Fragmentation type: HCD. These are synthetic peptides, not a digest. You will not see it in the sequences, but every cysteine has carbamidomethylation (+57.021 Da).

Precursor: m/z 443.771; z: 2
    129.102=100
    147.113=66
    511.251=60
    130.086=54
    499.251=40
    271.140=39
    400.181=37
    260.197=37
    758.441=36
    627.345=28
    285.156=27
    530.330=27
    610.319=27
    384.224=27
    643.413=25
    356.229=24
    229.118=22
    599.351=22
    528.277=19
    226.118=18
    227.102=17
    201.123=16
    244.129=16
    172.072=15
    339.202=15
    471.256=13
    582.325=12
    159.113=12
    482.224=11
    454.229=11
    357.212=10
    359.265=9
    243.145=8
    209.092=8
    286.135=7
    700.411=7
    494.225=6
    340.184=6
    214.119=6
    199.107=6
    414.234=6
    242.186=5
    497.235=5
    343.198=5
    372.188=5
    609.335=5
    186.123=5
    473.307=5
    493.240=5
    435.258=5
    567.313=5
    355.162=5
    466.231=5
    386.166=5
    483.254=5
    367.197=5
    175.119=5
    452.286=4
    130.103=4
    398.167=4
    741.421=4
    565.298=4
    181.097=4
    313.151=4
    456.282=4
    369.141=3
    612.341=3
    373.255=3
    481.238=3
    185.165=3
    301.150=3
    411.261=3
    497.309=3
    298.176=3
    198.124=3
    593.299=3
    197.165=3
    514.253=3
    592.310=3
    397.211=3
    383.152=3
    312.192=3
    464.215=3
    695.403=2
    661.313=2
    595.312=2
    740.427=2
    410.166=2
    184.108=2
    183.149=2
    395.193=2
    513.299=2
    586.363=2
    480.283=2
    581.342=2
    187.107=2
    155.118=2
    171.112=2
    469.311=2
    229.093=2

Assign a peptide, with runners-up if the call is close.
KDIGNVIK - very strong

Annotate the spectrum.
y1-H2O = 129.102, y1-NH3 = 130.086, y1 = 147.113, internal IG = 171.112, internal GN = 172.072, internal NV-CO = 186.123, b4-NH3++ = 199.107, internal DI-CO = 201.123, internal NV = 214.119, b2-H2O = 226.118, b2-NH3 = 227.102, internal DI = 229.118, y2-H2O = 242.186, b2 = 244.129, y2 = 260.197, internal GNV = 271.140, internal IGN = 285.156, b3-H2O = 339.202, b3-NH3 = 340.184, b3 = 357.212, y3 = 359.265, internal IGNV = 384.224, b4-NH3 = 397.211, internal DIGN = 400.181, b4 = 414.234, prec-NH3++ = 435.258, y4-NH3 = 456.282, y4 = 473.307, b5-NH3 = 511.251, y5-NH3 = 513.299, b5 = 528.277, y5 = 530.330, a6 = 599.351, b6-H2O = 609.335, b6-NH3 = 610.319, b6 = 627.345, y6 = 643.413, b7 = 740.427, y7 = 758.441

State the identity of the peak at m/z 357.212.
The ion at m/z 357.212 is b3, corresponding to the first 3 residues (KDI), charge 1+.

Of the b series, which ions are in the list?
b2, b3, b4, b5, b6 and b7.

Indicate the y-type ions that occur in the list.
y1, y2, y3, y4, y5, y6 and y7.